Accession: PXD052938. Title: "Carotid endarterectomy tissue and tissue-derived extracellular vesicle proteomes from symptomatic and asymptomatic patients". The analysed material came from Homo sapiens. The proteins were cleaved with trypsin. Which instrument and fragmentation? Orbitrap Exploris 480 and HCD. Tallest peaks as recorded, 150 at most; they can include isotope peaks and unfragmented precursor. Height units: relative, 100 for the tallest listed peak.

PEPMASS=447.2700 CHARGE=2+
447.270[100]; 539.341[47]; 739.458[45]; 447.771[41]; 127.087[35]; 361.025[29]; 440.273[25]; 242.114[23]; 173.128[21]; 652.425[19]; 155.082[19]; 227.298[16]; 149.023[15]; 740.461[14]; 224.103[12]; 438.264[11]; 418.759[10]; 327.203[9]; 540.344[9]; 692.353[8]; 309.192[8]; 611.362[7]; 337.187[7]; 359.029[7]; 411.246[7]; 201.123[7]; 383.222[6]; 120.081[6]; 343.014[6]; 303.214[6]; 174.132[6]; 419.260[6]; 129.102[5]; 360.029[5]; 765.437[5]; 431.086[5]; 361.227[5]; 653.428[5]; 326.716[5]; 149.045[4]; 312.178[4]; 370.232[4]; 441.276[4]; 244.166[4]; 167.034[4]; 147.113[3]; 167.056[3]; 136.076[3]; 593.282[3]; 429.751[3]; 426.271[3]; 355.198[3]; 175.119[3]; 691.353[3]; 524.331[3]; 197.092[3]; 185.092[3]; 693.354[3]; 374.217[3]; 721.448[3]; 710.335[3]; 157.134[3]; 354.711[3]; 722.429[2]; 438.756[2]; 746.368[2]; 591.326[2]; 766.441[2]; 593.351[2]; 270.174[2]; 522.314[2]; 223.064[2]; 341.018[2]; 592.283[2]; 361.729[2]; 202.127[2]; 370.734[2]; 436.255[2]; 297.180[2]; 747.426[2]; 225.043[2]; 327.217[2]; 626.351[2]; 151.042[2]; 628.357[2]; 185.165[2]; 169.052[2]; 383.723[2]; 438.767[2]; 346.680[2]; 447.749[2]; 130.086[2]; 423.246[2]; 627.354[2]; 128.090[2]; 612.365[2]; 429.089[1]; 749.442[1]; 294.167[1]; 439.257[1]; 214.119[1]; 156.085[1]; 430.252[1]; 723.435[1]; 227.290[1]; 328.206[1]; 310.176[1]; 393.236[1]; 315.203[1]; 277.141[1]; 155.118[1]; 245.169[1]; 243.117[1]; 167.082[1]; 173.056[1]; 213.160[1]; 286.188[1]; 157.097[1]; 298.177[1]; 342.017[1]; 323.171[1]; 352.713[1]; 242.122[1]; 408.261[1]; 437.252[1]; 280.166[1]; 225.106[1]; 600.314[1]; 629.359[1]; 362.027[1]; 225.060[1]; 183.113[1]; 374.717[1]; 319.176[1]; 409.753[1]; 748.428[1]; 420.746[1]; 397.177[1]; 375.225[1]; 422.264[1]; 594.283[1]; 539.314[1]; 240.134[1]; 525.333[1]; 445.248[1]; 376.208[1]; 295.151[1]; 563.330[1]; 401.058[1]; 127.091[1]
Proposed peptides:
  GPSIVHRK (99%)
Calculated monoisotopic mass: 892.5243 Da
Error: +1.3 ppm
Explained intensity: 70%
Backbone bonds with an ion: 7 of 7
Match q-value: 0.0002
Neutral mass: 892.525 Da
Cleavage: one end was not made by the enzyme
Order taken from the database: none
Peak labels:
127.087 → a2
128.090 → a2 M+1
129.102 → y1-H2O
130.086 → y1-NH3
147.113 → y1
155.082 → b2
156.085 → b2 M+1
157.097 → int(PS-CO)
167.082 → int(PS-H2O)
173.128 → int(SI-CO)
174.132 → int(SI-CO) M+1
183.113 → int(SI-H2O)
185.092 → int(PS)
185.165 → int(IV-CO)
201.123 → int(SI)
202.127 → int(SI) M+1
213.160 → int(IV)
214.119 → a3
224.103 → b3-H2O
225.106 → b3-H2O M+1
242.114 → b3
243.117 → b3 M+1
270.174 → y4 2+
280.166 → int(PSI-H2O)
286.188 → y2-NH3
294.167 → int(HR)
298.177 → int(PSI)
303.214 → y2
326.716 → y5 2+
327.203 → a4
327.217 → y5 2+ M+1
328.206 → a4 M+1
337.187 → b4-H2O
355.198 → b4
361.227 → y6-H2O 2+
361.729 → y6-H2O 2+ M+1
370.232 → y6 2+
370.734 → y6 2+ M+1
374.217 → b7 2+
374.717 → b7 2+ M+1
393.236 → int(VHR)
409.753 → y7-H2O 2+
418.759 → y7 2+
419.260 → y7 2+ M+1
422.264 → y3-H2O
423.246 → y3-NH3
436.255 → b5-H2O
437.252 → int(SIVH)
438.264 → precursor-H2O 2+
438.756 → precursor-NH3 2+
438.767 → precursor-H2O 2+ M+1
439.257 → precursor-NH3 2+ M+1
440.273 → y3
441.276 → y3 M+1
447.270 → precursor 2+
447.771 → precursor 2+ M+1
522.314 → y4-NH3
539.341 → y4
540.344 → y4 M+1
563.330 → a6
591.326 → b6
652.425 → y5
653.428 → y5 M+1
721.448 → y6-H2O
722.429 → y6-NH3
723.435 → y6-NH3 M+1
739.458 → y6
740.461 → y6 M+1
747.426 → b7
748.428 → b7 M+1